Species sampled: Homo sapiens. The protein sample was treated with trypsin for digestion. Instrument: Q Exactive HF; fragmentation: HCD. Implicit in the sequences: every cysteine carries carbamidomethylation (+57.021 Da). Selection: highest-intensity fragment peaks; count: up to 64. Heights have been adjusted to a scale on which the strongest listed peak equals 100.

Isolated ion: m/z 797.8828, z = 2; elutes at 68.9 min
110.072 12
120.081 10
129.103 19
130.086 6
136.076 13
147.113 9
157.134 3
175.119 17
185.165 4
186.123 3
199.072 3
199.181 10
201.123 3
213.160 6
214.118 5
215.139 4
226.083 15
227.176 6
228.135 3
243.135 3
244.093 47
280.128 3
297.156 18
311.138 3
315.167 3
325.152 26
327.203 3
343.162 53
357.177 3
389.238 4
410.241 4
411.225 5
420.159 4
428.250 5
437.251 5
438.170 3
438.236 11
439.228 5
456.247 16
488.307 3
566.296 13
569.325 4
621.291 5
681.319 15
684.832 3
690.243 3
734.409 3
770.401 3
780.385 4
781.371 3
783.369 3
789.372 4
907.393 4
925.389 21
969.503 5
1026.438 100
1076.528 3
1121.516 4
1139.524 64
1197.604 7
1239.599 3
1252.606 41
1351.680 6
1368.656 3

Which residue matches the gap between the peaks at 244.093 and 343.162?
They sit 99.069 apart, and that matches valine (V) (residue mass 99.068).

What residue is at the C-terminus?
Arginine, written R.

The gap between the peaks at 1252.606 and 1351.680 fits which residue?
The two peaks differ by 99.074; this matches valine (V), residue mass 99.068.

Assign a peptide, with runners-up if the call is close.
ENVLITEDDEYVR
Confidence in the match: very high, 99%

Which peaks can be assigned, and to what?
- y8, 1026.438
- y9, 1139.524
- b3, 343.162
- b2, 244.093
- y10, 1252.606
- b3-H2O, 325.152
- y7, 925.389
- y1, 175.119
- b4, 456.247
- b2-H2O, 226.083
- y5, 681.319
- immonium Y, 136.076
- y4, 566.296
- b4-H2O, 438.236
- int. LI-CO, 199.181
- int. VL, 213.160
- y11, 1351.680
- int. LI, 227.176
- a4, 428.250
- y3, 437.251
- int. NV, 214.118
- parent-NH3 2+, 789.372
- b5, 569.325
- int. VL-CO, 185.165
- y9-H2O, 1121.516
- int. IT, 215.139
- int. NVL, 327.203
- a3, 315.167
- int. NV-CO, 186.123

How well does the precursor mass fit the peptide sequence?
Computed m/z 797.8834, giving -0.7 ppm error.